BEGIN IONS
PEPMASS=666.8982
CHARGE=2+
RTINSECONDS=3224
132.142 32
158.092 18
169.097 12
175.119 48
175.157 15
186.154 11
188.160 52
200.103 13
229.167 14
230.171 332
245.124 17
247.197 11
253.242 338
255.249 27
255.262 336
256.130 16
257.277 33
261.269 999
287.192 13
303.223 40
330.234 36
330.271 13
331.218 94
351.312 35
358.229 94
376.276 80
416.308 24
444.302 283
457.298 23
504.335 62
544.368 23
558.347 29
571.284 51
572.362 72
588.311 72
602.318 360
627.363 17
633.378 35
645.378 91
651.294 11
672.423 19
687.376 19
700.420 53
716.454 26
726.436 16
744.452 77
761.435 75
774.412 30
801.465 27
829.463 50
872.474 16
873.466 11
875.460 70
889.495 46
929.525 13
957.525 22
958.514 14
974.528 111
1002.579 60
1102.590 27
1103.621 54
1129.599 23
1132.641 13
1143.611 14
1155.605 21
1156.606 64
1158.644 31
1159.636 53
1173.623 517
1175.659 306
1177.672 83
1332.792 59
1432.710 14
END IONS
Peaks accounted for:
376.276	y1 +K(tmt)
504.335	y2 +Q
633.378	y3 +E
761.435	y4 +Q
889.495	y5 +Q
1002.579	y6 +L
331.218	b1 +(tmt)-T
444.302	b2 +L
572.362	b3 +Q
700.420	b4 +Q
829.463	b5 +E
957.525	b6 +Q
872.474	y5-NH3
303.223	a1
416.308	a2
544.368	a3
672.423	a4
801.465	a5
929.525	a6
1332.792	prec
230.171	tag ion
Hits: {"(tmt)-TLQQEQK(tmt)": 0.99}
Modifications: a TMT 6/10/11-plex tag on the N-terminus and a TMT 6/10/11-plex tag on K7 | Elemental formula: C52[13C]8H103N13[15N]2O18 | Error: +0.3 ppm | Backbone bonds with an ion: 6 of 6 | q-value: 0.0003

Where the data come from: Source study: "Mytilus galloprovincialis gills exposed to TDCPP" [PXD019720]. In terms of species, the sample is from Mytilus galloprovincialis. Recorded for this sample: run type: fraction series; material: gills; mixed conditions: control, solvent control (acetone) and TDCPP 10 µg/L at 7 and 28 days; extract: high pH reversed-phase peptide fraction; fraction: fraction 4. Proteolysis was carried out with trypsin. The data come from LTQ Orbitrap Elite.